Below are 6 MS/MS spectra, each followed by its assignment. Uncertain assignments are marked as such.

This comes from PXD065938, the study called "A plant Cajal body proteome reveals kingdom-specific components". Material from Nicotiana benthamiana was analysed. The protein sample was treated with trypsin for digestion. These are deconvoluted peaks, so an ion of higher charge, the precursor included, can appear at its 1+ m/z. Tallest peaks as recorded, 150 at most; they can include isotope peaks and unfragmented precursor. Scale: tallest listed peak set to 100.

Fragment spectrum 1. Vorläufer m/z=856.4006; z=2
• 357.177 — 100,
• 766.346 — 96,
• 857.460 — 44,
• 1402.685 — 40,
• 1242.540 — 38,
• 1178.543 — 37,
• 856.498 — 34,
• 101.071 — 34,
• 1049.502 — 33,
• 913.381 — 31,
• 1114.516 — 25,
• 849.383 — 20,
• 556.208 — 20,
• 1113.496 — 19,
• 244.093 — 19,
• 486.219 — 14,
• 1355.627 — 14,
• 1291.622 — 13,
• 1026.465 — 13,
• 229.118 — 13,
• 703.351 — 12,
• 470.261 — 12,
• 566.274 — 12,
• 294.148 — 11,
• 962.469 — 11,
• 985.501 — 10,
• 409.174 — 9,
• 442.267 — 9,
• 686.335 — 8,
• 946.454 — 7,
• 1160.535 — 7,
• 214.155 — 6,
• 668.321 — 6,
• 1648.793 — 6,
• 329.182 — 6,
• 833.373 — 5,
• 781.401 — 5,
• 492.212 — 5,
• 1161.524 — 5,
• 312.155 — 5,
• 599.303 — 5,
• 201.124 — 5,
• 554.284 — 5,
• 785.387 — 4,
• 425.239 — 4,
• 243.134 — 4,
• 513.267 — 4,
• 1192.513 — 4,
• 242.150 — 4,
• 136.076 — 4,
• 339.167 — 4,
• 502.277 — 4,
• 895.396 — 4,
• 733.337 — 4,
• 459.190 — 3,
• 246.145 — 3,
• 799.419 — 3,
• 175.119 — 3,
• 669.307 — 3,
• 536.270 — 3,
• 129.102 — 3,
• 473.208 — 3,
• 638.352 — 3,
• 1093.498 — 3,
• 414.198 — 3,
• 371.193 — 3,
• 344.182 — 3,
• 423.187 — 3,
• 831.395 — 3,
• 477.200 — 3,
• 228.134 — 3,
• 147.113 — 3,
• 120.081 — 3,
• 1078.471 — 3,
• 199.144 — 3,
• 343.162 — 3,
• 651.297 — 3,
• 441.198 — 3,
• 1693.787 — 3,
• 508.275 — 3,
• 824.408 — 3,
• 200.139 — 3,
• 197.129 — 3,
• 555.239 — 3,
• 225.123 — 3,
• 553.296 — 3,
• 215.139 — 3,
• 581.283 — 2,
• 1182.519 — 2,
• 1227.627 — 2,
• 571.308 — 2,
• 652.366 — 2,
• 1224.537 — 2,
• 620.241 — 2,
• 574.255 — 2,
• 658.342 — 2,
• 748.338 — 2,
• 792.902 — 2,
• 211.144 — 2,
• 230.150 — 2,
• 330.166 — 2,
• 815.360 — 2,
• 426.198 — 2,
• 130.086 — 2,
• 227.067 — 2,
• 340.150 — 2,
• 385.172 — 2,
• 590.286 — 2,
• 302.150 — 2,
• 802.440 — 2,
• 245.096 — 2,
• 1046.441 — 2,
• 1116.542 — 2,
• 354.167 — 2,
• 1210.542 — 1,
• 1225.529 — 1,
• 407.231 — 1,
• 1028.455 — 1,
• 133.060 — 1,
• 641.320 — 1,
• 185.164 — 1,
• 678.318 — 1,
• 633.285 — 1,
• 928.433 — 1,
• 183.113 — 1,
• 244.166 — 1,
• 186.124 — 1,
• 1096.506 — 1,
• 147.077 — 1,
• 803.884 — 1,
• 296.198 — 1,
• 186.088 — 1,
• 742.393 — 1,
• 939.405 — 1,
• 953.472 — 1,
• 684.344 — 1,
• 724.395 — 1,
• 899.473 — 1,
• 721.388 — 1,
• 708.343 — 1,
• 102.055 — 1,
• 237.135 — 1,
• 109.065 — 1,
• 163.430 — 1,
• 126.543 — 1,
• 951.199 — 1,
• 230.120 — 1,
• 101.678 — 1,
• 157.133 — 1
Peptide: IDQIESLM[Oxidation]PIMDM[Dioxidation]K
How sure: 50%
Competing matches: IDQIESLM[Oxidation]PIM[Dioxidation]DMK, probability 35%
The fragments leave the site open.
Peaks accounted for for the first candidate: 147.11 = y1; 556.21 = y4; 766.35 = y6; 913.38 = y7; 1026.47 = y8; 1113.50 = y9; 1242.54 = y10; 1355.63 = y11; 678.32 = y11^2; 229.12 = b2; 357.18 = b3; 470.26 = b4; 599.30 = b5; 686.34 = b6; 799.42 = b7; 946.45 = b8; 129.10 = y1-H2O; 130.09 = y1-NH3; 748.34 = y6-H2O; 849.38 = y7-CH4SO; 962.47 = y8-CH4SO; 1049.50 = y9-CH4SO; 1178.54 = y10-CH4SO; 1224.54 = y10-H2O; 1291.62 = y11-CH4SO; 733.34 = y12-H2O^2; 339.17 = b3-H2O; 340.15 = b3-NH3; 668.32 = b6-H2O; 781.40 = b7-H2O; 201.12 = a2; 329.18 = a3; 442.27 = a4; 571.31 = a5; 658.34 = a6; 211.14 = int(PI); 214.16 = int(QI-CO); 215.14 = int(IE-CO); 225.12 = int(IE-H2O); 242.15 = int(QI); 243.13 = int(IE); 244.09 = int(DQ); 245.10 = int(M[Oxidation]P); 312.16 = int(IES-H2O); 330.17 = int(IES); 371.19 = int(QIE); 477.20 = int(ESLM[Oxidation]); 486.22 = int(DQIE); 620.24 = int(PIMDM[Dioxidation]); 101.07 = immonium Q; 102.06 = immonium E; 230.12 = b2 M+1

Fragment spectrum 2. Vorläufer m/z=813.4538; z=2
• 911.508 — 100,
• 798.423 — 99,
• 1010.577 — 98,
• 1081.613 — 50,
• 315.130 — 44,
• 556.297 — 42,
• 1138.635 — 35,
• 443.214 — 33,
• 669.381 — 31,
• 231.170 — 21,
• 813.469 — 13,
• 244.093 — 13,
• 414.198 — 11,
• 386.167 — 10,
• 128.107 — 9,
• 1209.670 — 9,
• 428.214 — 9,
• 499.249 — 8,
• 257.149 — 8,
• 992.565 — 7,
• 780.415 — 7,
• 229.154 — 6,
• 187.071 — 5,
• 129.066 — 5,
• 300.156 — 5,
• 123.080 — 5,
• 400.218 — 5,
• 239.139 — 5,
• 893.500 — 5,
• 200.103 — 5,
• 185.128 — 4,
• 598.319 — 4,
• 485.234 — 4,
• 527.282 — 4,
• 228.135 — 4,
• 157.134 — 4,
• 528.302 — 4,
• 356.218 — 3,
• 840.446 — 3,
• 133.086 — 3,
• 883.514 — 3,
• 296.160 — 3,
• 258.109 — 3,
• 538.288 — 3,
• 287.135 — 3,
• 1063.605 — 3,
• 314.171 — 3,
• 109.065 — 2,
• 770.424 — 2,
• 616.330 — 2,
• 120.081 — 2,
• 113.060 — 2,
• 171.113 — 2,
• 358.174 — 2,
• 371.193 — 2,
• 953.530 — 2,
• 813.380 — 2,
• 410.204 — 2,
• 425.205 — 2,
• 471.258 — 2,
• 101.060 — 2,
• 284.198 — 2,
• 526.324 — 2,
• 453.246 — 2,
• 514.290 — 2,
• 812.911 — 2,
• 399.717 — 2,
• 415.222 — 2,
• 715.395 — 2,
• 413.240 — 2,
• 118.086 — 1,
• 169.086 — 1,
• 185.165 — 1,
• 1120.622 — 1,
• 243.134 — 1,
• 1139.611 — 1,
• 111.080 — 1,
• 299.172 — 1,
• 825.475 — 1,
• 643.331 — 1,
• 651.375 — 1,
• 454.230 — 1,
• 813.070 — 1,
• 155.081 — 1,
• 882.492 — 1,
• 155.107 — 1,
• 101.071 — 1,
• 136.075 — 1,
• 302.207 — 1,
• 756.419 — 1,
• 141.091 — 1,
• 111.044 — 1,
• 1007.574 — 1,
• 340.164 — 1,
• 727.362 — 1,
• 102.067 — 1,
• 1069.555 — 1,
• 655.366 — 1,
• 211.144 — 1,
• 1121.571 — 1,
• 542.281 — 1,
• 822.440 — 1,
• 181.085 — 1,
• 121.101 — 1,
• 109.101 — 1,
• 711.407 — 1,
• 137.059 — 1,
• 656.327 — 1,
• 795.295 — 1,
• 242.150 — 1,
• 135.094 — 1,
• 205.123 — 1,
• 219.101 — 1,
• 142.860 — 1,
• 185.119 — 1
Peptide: [Acetyl]-ITGEILEIVAGADALV
How sure: 70%
Peaks accounted for: 118.09 = y1; 231.17 = y2; 302.21 = y3; 616.33 = y7; 715.40 = y8; 257.15 = b2; 314.17 = b3; 443.21 = b4; 556.30 = b5; 669.38 = b6; 798.42 = b7; 911.51 = b8; 1010.58 = b9; 1081.61 = b10; 1138.64 = b11; 1209.67 = b12; 284.20 = y3-H2O; 527.28 = y6-H2O; 598.32 = y7-H2O; 239.14 = b2-H2O; 296.16 = b3-H2O; 425.21 = b4-H2O; 538.29 = b5-H2O; 651.38 = b6-H2O; 780.42 = b7-H2O; 893.50 = b8-H2O; 992.57 = b9-H2O; 1063.61 = b10-H2O; 1120.62 = b11-H2O; 128.11 = a1; 229.15 = a2; 528.30 = a5; 770.42 = a7; 883.51 = a8; 101.07 = int(AG-CO); 129.07 = int(AG); 157.13 = int(AL-CO); 171.11 = int(VA); 185.13 = int(AL); 187.07 = int(GE); 200.10 = int(AGA); 228.14 = int(VAG); 243.13 = int(EI); 244.09 = int(GAD); 258.11 = int(ADA); 299.17 = int(VAGA); 300.16 = int(GEI); 315.13 = int(AGAD); 356.22 = int(EIL); 371.19 = int(ADAL); 413.24 = int(GEIL)

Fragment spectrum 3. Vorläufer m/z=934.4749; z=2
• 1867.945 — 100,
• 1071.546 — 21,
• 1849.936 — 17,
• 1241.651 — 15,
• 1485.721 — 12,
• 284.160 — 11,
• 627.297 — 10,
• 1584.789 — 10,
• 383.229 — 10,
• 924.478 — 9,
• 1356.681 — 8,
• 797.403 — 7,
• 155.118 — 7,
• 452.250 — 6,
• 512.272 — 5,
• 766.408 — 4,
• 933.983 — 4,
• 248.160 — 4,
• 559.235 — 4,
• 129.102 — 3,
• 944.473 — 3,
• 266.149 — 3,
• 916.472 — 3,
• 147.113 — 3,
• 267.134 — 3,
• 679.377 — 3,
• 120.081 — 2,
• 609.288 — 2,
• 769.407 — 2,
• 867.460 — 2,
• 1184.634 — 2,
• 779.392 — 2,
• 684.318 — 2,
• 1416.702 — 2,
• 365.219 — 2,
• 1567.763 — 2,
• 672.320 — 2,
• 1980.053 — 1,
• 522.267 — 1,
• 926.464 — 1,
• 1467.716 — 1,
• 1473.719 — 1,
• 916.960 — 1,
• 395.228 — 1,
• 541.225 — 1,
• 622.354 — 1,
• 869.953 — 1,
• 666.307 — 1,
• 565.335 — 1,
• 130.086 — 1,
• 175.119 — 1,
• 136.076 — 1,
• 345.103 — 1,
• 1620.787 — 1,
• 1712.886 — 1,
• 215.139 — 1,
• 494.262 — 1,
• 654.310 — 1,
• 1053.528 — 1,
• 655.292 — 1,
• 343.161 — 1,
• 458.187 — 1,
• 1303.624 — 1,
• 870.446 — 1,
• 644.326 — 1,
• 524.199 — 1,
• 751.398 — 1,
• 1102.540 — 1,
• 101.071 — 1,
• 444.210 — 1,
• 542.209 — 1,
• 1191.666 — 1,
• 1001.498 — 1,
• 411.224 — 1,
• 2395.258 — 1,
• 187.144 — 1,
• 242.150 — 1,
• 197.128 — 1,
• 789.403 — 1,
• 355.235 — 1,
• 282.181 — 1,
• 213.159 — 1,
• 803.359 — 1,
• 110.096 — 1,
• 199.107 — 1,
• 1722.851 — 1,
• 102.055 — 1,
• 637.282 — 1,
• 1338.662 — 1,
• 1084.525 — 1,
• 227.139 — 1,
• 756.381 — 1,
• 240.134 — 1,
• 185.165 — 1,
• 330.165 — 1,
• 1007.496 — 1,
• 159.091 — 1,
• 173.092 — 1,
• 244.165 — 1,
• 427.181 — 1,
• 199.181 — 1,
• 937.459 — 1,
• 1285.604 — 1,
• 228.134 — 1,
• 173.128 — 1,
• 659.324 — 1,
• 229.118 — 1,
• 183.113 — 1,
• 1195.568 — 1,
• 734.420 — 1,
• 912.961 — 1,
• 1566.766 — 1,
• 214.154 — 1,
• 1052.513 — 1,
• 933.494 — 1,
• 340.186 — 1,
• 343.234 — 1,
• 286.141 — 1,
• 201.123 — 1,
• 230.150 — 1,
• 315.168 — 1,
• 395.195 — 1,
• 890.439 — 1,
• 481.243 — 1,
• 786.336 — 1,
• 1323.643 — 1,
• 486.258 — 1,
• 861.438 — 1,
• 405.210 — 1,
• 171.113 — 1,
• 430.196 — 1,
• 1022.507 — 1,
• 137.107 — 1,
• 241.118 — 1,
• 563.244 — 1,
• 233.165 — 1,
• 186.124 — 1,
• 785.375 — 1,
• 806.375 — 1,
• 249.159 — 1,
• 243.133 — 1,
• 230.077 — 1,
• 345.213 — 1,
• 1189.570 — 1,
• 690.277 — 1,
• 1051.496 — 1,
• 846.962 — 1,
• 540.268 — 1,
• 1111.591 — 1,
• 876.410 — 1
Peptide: [Delta:H(2)C(2)]-EKVEDGIFGTSGGIGFTK
How sure: 90%
Calculated mass: 1866.9363 Da
Error: -0.6 ppm
Bond coverage: 17 of 17
Peaks accounted for: 147.11 = y1; 248.16 = y2; 395.23 = y3; 452.25 = y4; 565.34 = y5; 622.35 = y6; 679.38 = y7; 766.41 = y8; 867.46 = y9; 924.48 = y10; 1071.55 = y11; 1184.63 = y12; 1241.65 = y13; 1356.68 = y14; 1485.72 = y15; 1584.79 = y16; 1712.89 = y17; 284.16 = b2; 383.23 = b3; 512.27 = b4; 627.30 = b5; 684.32 = b6; 797.40 = b7; 944.47 = b8; 1001.50 = b9; 1102.54 = b10; 1189.57 = b11; 1303.62 = b13; 1416.70 = b14; 1473.72 = b15; 1620.79 = b16; 129.10 = y1-H2O; 130.09 = y1-NH3; 230.15 = y2-H2O; 1053.53 = y11-H2O; 1338.66 = y14-H2O; 1467.72 = y15-H2O; 1566.77 = y16-H2O; 1567.76 = y16-NH3; 266.15 = b2-H2O; 267.13 = b2-NH3; 365.22 = b3-H2O; 494.26 = b4-H2O; 609.29 = b5-H2O; 666.31 = b6-H2O; 779.39 = b7-H2O; 926.46 = b8-H2O; 1084.53 = b10-H2O; 1285.60 = b13-H2O; 355.24 = a3; 769.41 = a7; 916.47 = a8; 1867.95 = precursor; 171.11 = int(GI); 201.12 = int(VE-CO); 228.13 = int(GGI); 229.12 = int(VE); 286.14 = int(DGI); 315.17 = int(SGGI); 102.06 = immonium E; 120.08 = immonium F

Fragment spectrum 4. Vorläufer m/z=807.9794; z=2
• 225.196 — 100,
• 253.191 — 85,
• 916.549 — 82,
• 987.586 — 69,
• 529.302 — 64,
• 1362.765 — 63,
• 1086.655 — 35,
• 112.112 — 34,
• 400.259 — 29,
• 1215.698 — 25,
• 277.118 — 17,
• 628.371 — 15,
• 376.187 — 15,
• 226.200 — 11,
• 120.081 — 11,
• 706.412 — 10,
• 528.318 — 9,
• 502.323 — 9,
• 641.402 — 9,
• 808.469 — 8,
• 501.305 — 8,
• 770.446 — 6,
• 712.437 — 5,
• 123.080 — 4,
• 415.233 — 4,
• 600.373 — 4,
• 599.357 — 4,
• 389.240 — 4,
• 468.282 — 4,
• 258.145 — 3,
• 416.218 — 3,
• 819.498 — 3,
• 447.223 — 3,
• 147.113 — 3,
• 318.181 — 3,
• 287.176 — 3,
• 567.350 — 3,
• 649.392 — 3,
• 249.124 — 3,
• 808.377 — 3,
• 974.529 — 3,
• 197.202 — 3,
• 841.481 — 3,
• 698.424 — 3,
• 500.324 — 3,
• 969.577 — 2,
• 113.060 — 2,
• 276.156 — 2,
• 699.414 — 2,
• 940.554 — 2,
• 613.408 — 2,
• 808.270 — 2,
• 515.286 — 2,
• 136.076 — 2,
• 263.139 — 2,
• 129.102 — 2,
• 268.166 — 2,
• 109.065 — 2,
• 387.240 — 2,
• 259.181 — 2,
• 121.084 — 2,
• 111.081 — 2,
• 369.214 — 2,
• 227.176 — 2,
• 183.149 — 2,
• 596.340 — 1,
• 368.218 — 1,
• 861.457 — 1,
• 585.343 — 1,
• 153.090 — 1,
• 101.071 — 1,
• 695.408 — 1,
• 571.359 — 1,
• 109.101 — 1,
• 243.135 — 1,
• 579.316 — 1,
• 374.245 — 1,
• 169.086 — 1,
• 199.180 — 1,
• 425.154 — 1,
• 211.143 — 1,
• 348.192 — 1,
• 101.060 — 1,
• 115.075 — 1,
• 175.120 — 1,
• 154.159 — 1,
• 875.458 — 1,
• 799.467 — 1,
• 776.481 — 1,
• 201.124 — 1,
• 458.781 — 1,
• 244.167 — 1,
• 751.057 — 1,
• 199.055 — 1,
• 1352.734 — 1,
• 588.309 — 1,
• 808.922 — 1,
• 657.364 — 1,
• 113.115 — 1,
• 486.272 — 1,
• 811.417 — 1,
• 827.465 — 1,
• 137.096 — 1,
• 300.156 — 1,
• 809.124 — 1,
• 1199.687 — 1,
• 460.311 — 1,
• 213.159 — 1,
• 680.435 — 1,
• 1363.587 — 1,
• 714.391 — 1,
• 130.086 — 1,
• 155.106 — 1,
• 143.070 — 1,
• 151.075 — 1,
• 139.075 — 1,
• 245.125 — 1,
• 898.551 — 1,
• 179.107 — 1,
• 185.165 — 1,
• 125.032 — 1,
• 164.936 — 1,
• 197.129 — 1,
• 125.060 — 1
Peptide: [Delta:H(2)C(2)]-LLFEVAPLGFLIEK
How sure: 85%
Calculated mass: 1613.9433 Da
Error: +0.6 ppm
Bond coverage: 12 of 13
Peaks accounted for: 147.11 = y1; 276.16 = y2; 389.24 = y3; 502.32 = y4; 649.39 = y5; 706.41 = y6; 819.50 = y7; 916.55 = y8; 458.78 = y8^2; 987.59 = y9; 1086.66 = y10; 1215.70 = y11; 1362.77 = y12; 253.19 = b2; 400.26 = b3; 529.30 = b4; 628.37 = b5; 699.41 = b6; 129.10 = y1-H2O; 130.09 = y1-NH3; 258.15 = y2-H2O; 969.58 = y9-H2O; 112.11 = a1; 225.20 = a2; 501.31 = a4; 600.37 = a5; 799.47 = precursor-NH3^2; 183.15 = int(PL-CO); 199.18 = int(LI-CO); 211.14 = int(PL); 227.18 = int(LI); 243.14 = int(IE); 249.12 = int(FE-CO); 268.17 = int(VAP); 277.12 = int(FE); 300.16 = int(EVA); 318.18 = int(LGF); 374.25 = int(FLI); 376.19 = int(FEV); 415.23 = int(PLGF); 447.22 = int(FEVA); 528.32 = int(PLGFL); 641.40 = int(PLGFLI); 120.08 = immonium F; 113.12 = a1 M+1; 121.08 = immonium F M+1; 226.20 = a2 M+1

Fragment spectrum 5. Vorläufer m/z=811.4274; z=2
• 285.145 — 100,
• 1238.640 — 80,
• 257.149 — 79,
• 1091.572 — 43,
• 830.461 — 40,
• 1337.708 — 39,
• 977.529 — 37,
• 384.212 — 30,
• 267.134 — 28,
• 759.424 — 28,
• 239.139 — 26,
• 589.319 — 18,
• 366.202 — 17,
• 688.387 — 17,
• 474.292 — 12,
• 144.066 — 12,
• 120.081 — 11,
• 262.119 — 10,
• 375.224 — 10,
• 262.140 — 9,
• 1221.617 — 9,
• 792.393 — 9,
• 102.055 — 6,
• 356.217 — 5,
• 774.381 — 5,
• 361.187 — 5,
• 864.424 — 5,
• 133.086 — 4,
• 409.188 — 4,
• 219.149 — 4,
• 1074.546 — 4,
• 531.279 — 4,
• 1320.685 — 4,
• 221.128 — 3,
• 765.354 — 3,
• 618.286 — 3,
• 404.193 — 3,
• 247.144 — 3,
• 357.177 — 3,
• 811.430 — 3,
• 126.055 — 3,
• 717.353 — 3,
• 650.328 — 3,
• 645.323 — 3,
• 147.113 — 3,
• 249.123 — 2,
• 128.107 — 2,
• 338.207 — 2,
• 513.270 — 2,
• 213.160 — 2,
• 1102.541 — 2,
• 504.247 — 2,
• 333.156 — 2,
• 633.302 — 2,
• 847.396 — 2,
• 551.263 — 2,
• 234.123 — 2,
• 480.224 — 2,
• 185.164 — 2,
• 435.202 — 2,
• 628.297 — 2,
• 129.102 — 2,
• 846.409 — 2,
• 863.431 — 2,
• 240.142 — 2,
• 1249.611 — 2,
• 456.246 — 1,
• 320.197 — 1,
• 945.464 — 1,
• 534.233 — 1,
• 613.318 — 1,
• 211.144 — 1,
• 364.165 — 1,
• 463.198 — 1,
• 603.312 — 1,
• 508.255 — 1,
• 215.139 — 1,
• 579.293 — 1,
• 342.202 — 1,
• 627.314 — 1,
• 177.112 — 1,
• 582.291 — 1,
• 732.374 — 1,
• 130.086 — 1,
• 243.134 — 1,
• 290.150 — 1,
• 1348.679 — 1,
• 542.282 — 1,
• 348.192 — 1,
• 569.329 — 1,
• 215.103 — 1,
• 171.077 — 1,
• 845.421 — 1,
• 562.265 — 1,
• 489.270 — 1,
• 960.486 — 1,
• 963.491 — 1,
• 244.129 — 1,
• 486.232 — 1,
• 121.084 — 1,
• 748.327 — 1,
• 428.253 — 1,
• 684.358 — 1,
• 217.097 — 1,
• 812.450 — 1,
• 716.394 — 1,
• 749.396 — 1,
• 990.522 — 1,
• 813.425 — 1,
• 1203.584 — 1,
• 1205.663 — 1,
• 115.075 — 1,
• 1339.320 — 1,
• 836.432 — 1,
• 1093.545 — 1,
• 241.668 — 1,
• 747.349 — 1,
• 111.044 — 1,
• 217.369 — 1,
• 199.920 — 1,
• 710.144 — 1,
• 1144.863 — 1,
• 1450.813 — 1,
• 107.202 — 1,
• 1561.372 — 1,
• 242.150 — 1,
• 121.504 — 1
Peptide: [Acetyl]-EIVFNFAAVDVLDK
How sure: 45%
Peaks accounted for: 147.11 = y1; 262.14 = y2; 375.22 = y3; 474.29 = y4; 589.32 = y5; 688.39 = y6; 759.42 = y7; 830.46 = y8; 977.53 = y9; 489.27 = y9^2; 1091.57 = y10; 1238.64 = y11; 1337.71 = y12; 285.15 = b2; 384.21 = b3; 531.28 = b4; 645.32 = b5; 792.39 = b6; 863.43 = b7; 129.10 = y1-H2O; 130.09 = y1-NH3; 244.13 = y2-H2O; 1074.55 = y10-NH3; 1221.62 = y11-NH3; 1320.69 = y12-NH3; 267.13 = b2-H2O; 366.20 = b3-H2O; 513.27 = b4-H2O; 627.31 = b5-H2O; 628.30 = b5-NH3; 774.38 = b6-H2O; 845.42 = b7-H2O; 846.41 = b7-NH3; 144.07 = a1; 257.15 = a2; 356.22 = a3; 811.43 = precursor^2; 185.16 = int(IV-CO); 213.16 = int(IV); 215.10 = int(VD); 219.15 = int(VF-CO); 234.12 = int(FN-CO); 242.15 = int(AAV); 247.14 = int(VF); 262.12 = int(FN); 290.15 = int(FAA); 333.16 = int(NFA); 357.18 = int(AAVD); 361.19 = int(VFN); 404.19 = int(NFAA); 409.19 = int(FNF); 480.22 = int(FNFA); 508.26 = int(VFNF); 102.06 = immonium E; 120.08 = immonium F; 121.08 = immonium F M+1

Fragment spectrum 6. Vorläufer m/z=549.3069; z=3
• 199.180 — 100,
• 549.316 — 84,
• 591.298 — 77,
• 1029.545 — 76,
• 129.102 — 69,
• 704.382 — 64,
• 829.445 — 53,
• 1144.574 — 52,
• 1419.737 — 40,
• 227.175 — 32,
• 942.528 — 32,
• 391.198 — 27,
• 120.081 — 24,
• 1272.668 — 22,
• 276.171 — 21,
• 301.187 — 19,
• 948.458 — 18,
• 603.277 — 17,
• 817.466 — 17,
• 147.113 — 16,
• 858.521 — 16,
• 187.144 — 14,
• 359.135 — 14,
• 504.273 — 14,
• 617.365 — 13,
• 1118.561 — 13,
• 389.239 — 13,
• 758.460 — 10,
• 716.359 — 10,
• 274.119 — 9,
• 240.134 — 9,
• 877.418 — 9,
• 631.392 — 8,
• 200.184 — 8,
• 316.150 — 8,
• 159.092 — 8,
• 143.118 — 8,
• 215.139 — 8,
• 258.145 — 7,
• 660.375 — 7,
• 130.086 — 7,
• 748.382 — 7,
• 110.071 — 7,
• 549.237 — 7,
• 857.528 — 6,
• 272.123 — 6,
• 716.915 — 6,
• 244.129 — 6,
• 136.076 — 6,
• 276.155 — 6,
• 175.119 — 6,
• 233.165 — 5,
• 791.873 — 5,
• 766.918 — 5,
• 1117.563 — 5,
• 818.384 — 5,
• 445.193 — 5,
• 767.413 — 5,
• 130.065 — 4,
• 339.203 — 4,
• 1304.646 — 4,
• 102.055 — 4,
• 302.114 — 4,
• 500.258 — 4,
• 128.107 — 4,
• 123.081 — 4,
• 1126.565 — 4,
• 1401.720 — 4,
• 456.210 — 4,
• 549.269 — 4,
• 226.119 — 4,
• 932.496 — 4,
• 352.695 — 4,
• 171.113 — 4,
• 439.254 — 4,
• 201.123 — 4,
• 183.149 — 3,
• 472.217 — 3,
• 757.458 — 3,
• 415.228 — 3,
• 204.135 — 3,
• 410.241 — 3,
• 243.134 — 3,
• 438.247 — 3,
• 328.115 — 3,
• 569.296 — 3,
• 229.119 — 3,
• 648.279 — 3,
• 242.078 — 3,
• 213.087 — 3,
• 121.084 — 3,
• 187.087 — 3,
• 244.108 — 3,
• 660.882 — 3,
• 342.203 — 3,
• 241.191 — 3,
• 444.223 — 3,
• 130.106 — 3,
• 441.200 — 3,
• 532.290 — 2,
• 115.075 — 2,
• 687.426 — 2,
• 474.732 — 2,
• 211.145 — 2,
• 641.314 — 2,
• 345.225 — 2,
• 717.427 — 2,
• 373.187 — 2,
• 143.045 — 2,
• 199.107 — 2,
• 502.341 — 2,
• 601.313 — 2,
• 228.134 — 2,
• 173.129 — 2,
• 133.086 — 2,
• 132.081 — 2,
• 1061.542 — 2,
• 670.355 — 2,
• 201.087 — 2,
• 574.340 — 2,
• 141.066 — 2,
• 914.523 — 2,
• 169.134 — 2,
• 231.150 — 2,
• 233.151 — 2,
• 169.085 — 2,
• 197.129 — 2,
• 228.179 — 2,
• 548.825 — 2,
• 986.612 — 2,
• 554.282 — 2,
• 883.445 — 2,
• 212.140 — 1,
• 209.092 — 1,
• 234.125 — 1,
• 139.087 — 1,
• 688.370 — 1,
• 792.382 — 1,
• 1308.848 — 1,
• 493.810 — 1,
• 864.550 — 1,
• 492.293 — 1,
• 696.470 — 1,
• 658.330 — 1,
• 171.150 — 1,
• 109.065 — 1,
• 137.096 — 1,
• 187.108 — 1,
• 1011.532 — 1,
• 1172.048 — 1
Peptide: LLFKDPDILSDLQ[Deamidated]K
How sure: 99%
Calculated mass: 1644.8974 Da
Error: +0.9 ppm
Bond coverage: 12 of 13
Peaks accounted for: 147.11 = y1; 276.16 = y2; 389.24 = y3; 591.30 = y5; 704.38 = y6; 352.70 = y6^2; 817.47 = y7; 932.50 = y8; 1029.55 = y9; 1144.57 = y10; 1272.67 = y11; 1419.74 = y12; 766.92 = y13^2; 227.18 = b2; 502.34 = b4; 617.37 = b5; 829.45 = b7; 415.23 = b7^2; 942.53 = b8; 129.10 = y1-H2O; 130.09 = y1-NH3; 258.15 = y2-H2O; 1011.53 = y9-H2O; 1126.57 = y10-H2O; 1401.72 = y12-H2O; 199.18 = a2; 173.13 = int(LS-CO); 201.12 = int(LS); 213.09 = int(DP); 215.14 = int(LQ[Deamidated]-CO); 229.12 = int(DI); 243.13 = int(LQ[Deamidated]); 244.13 = int(KD); 276.17 = int(FK); 316.15 = int(LSD); 328.12 = int(DPD); 342.20 = int(DIL); 391.20 = int(FKD); 439.25 = int(PDIL); 441.20 = int(DPDI); 445.19 = int(SDLQ[Deamidated]); 456.21 = int(KDPD); 641.31 = int(PDILSD); 120.08 = immonium F; 121.08 = immonium F M+1; 130.11 = y1-H2O M+1; 200.18 = a2 M+1; 228.18 = b2 M+1; 767.41 = y13^2 M+1